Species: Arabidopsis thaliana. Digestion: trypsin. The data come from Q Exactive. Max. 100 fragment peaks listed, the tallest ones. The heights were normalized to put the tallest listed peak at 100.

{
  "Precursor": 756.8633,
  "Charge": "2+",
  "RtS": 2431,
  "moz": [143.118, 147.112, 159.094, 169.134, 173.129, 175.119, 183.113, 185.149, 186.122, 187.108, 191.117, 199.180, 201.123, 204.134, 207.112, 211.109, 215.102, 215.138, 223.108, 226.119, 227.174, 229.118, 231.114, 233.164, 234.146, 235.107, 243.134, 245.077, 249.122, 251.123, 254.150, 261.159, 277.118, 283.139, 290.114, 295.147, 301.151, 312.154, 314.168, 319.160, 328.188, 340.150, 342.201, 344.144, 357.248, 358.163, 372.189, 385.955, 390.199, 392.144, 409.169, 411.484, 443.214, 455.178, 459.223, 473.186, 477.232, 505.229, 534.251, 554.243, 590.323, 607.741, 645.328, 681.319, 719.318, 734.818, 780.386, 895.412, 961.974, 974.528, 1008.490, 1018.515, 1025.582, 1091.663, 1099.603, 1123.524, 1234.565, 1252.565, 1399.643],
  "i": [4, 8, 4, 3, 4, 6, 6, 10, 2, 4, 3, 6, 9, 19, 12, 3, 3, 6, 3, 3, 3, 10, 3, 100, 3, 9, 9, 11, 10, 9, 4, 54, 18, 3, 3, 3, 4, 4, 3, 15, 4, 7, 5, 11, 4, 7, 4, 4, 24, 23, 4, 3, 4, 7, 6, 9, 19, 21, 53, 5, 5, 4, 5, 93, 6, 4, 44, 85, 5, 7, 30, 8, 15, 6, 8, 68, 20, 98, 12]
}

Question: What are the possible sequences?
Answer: LFEDLDVFGSADGK (99%)

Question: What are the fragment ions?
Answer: {"233.164": "a2", "1252.565": "y12", "681.319": "y7", "895.412": "y9", "1123.524": "b10", "261.159": "b2", "534.251": "y6", "780.386": "y8", "1008.490": "y10", "390.199": "b3", "392.144": "internal-FED", "505.229": "b4", "1234.565": "y12-H2O", "477.232": "y5", "204.134": "y2", "277.118": "internal-FE", "319.160": "y3", "1399.643": "y13", "344.144": "internal-DLD", "245.077": "internal-ED", "229.118": "internal-DL", "249.122": "internal-FE-CO", "201.123": "internal-DL-CO", "473.186": "internal-EDLD", "147.112": "y1", "459.223": "y5-H2O", "301.151": "y3-H2O", "372.189": "b3-H2O", "443.214": "internal-DLDV", "187.108": "y2-NH3", "328.188": "internal-LDV", "215.102": "internal-DV", "186.122": "y2-H2O"}

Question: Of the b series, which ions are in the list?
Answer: b2, b3, b4 and b10.

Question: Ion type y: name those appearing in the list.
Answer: y1, y2, y3, y5, y6, y7, y8, y9, y10, y12 and y13.

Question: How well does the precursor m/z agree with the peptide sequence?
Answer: Calculated m/z 756.8645 implies an error of -1.5 ppm.

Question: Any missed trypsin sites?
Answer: No missed cleavages.